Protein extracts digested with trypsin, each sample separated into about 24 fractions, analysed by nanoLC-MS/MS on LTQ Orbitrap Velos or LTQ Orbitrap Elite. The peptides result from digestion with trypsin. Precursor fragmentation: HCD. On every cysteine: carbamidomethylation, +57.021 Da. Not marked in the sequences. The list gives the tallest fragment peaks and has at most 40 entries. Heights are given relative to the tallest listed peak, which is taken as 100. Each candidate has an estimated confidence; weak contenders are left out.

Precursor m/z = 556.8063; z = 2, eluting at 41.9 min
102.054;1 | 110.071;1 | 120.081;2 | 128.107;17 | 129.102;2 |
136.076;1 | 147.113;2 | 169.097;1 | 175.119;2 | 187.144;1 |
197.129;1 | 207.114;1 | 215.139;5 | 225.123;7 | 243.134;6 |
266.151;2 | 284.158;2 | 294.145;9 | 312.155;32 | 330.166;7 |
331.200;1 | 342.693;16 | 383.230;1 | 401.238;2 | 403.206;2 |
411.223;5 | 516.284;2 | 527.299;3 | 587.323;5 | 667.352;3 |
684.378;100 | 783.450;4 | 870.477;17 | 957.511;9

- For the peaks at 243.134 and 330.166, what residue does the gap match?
  Delta = 87.032; match: serine (S) (residue mass 87.032).

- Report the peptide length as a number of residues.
  Its length is 10 residues.

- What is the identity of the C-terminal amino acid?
  It is arginine (R).

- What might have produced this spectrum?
  (+42.01)-ISSVPAINNR
Confidence: 0.99
Next best: none

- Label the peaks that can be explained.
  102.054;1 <unassigned> | 110.071;1 <unassigned> | 120.081;2 <unassigned> | 128.107;17 <a1> | 129.102;2 <unassigned> |
136.076;1 <unassigned> | 147.113;2 <unassigned> | 169.097;1 <internal PA> | 175.119;2 <y1> | 187.144;1 <unassigned> |
197.129;1 <internal VP> | 207.114;1 <unassigned> | 215.139;5 <a2> | 225.123;7 <b2-H2O> | 243.134;6 <b2> |
266.151;2 <internal SVP-H2O> | 284.158;2 <internal SVP> | 294.145;9 <unassigned> | 312.155;32 <b3-H2O> | 330.166;7 <b3> |
331.200;1 <unassigned> | 342.693;16 <y6++> | 383.230;1 <unassigned> | 401.238;2 <unassigned> | 403.206;2 <y3> |
411.223;5 <b4-H2O> | 516.284;2 <y4> | 527.299;3 <unassigned> | 587.323;5 <y5> | 667.352;3 <y6-NH3> |
684.378;100 <y6> | 783.450;4 <y7> | 870.477;17 <y8> | 957.511;9 <y9>

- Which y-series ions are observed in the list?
  y1, y3, y4, y5, y6, y7, y8 and y9.

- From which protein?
  Prolargin (PRELP, P51888), residues 303 to 312.

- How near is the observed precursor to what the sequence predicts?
  m/z calculated: 556.8066. Resulting error: -0.5 ppm.

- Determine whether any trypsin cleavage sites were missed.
  No.